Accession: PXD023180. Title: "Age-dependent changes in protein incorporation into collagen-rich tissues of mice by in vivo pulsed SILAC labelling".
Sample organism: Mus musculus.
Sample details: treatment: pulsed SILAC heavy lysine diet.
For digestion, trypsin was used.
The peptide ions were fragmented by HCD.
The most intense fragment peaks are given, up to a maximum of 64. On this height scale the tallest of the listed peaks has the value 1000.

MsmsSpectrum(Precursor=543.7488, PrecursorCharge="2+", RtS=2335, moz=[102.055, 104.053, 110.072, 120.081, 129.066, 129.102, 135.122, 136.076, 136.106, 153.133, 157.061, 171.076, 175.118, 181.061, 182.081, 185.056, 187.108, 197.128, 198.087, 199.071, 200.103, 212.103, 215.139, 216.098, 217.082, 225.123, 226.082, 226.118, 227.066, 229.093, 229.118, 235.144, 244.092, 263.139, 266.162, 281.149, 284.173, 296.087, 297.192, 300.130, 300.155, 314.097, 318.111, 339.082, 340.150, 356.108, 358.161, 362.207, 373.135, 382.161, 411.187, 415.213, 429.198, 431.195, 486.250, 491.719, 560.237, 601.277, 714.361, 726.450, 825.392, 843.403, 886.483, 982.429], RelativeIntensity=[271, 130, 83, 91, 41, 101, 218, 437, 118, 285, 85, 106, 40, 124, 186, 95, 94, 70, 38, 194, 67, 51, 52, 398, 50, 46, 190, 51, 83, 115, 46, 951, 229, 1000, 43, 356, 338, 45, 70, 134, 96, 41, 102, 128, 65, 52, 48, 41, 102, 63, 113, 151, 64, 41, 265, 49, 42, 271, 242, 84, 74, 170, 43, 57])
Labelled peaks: y_1 +K(+6.02) = 153.133 | y_2 +M = 284.173 | y_3 +M = 415.213 | y_4 +A = 486.250 | y_5 +D = 601.277 | y_6 +L = 714.361 | y_7 +E = 843.403 | b_2 +NE = 244.092 | b_3 +E = 373.135 | y_1-H2O = 135.122 | y_1-NH3 = 136.106 | y_2-H2O = 266.162 | y_7-H2O = 825.392 | b_2-H2O = 226.082 | b_2-NH3 = 227.066 | b_3-NH3 = 356.108 | a_2 = 216.098 | internal LDA = 300.155 | internal DAM = 318.111 | internal ELD-H2O = 340.150 | internal ELD = 358.161 | internal ELDA = 429.198 | internal LDAM = 431.195 | immonium E = 102.055 | immonium M = 104.053
Likeliest peptide: NEELDAMMK(+6.02)
Confidence: confident
Monoisotopic mass: 1085.4829 Da; Precursor error: +0.2 ppm; Intensity explained: 42%; Bond coverage: 7 of 8; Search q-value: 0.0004; Order taken from the database: N1-E2